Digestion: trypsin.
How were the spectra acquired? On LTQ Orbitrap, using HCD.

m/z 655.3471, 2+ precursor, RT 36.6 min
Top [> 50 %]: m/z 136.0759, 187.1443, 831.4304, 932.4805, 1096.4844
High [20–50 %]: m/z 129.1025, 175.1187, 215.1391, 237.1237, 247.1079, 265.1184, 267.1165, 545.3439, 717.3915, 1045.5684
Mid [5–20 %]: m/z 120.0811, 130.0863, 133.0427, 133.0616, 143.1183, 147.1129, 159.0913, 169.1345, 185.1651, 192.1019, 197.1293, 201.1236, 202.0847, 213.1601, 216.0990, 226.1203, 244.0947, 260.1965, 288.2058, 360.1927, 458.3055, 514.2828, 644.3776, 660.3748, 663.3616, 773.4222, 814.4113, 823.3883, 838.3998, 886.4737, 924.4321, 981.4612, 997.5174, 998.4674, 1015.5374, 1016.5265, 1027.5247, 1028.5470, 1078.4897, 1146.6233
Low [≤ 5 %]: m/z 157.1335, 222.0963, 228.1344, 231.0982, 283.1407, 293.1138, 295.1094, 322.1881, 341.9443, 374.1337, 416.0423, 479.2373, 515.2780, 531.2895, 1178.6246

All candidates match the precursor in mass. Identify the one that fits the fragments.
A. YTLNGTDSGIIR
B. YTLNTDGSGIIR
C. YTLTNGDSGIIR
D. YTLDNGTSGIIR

Answer: C, YTLTNGDSGIIR. Matched b and y ions: 9 for A, 9 for B, 11 for C and 8 for D.

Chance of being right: 90%
Fragment matches: 175.1187 is y1+ +R | 288.2058 is y2+ +I | 458.3055 is y4+ +GI | 545.3439 is y5+ +S | 660.3748 is y6+ +D | 717.3915 is y7+ +G | 831.4304 is y8+ +N | 932.4805 is y9+ +T | 1045.5684 is y10+ +L | 1146.6233 is y11+ +T | 265.1184 is b2+ +YT | 814.4113 is y8-NH3+ | 1028.5470 is y10-NH3+ | 514.2828 is y10-H2O++ | 247.1079 is b2-H2O+ | 360.1927 is b3-H2O+ | 237.1237 is a2+ | 187.1443 is TL-CO internal | 197.1293 is TL-H2O internal | 215.1391 is TL internal | 216.0990 is TN internal | 374.1337 is NGDS internal | 136.0759 is immonium Y